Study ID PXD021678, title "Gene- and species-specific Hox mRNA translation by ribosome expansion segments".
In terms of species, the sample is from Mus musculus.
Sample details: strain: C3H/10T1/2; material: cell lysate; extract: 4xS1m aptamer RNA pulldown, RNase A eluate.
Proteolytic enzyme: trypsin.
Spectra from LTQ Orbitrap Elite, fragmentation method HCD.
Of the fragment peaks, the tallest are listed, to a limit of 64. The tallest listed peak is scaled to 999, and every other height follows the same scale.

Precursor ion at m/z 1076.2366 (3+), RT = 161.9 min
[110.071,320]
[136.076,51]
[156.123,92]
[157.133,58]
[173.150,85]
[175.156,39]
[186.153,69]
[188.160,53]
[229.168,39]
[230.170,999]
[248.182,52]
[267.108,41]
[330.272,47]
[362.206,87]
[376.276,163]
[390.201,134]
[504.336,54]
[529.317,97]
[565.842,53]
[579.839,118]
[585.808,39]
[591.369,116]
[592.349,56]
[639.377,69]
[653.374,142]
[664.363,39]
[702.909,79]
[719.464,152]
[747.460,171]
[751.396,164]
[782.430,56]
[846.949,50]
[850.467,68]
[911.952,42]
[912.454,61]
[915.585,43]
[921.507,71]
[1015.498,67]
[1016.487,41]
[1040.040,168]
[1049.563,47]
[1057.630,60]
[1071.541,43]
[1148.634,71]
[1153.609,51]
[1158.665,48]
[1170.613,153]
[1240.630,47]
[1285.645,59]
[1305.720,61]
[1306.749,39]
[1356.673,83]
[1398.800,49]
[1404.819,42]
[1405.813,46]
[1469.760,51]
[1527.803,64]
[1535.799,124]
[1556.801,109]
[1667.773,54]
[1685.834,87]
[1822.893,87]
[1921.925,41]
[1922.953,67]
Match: (+229.16)-C(+57.02)K(+229.16)PVNTFVHESLADVQAVC(+57.02)SQK(+229.16) with a sodium ion in place of a proton (+21.982 Da) (unlocalised)
Probability correct: 90%
Protein match: Ribonuclease pancreatic (RNASE1, P61823); Location: 66-87; Organism: Bos taurus; Precursor neutral mass: 3225.688 Da
Interpreted peaks:
376.276: y1
504.336: y2
591.369: y3
751.396: y4
850.467: y5
921.507: y6
1049.563: y7
1148.634: y8
1285.645: y9
1356.673: y10
1469.760: y11
1556.801: y12
1685.834: y13
1822.893: y14
911.952: y14++
1240.630: y20++
390.201: b1
747.460: b2
1057.630: b5
529.317: b5++
1158.665: b6
579.839: b6++
653.374: b7++
1404.819: b8
702.909: b8++
1040.040: b14++
1153.609: b16++
362.206: a1
719.464: a2
267.108: int(HE)
110.071: H immonium
230.170: intact tag
912.454: y14++ M+1
1405.813: b8 M+1